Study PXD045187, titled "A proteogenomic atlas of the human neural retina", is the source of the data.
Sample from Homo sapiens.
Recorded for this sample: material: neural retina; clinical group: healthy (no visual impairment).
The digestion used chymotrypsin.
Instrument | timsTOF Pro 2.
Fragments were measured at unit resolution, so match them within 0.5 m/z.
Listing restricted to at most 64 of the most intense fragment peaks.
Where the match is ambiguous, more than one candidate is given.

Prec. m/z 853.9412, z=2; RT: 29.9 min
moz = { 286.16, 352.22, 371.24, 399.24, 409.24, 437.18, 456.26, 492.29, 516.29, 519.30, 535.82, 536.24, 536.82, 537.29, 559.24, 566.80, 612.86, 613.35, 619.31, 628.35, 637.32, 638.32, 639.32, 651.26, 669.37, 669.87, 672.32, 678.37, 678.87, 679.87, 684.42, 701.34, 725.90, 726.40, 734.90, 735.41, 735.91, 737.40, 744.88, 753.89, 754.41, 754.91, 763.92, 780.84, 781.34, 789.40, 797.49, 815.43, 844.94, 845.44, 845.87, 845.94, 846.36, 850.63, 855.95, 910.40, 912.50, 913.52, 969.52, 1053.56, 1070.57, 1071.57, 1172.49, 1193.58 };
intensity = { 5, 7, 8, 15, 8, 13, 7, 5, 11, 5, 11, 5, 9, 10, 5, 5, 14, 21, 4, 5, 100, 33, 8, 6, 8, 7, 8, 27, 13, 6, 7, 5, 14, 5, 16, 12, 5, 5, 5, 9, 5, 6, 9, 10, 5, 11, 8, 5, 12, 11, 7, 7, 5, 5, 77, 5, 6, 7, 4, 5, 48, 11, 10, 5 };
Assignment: TLAGAKAALDGTPGMIGY
Estimated confidence: 99%
Modified residues: none
Formula: C75H123N19O24S
Monoisotopic mass: 1705.8709 Da
Neutral mass: 1705.868 Da
Identified fragments: {"b3+": 286.16, "y3+": 352.22, "b9++": 399.24, "b12++": 535.82, "b14++": 612.86, "b7+": 613.35, "y6-H2O+": 619.31, "y6+": 637.32, "y6+ isotope": 638.32, "b15++": 678.37, "b8+": 684.42, "b16++": 734.90, "b9+": 797.49, "parent-H2O++": 844.94, "y9+": 910.40, "b10+": 912.50, "b11+": 969.52, "b12-NH3+": 1053.56, "b12+": 1070.57, "b12+ isotope": 1071.57}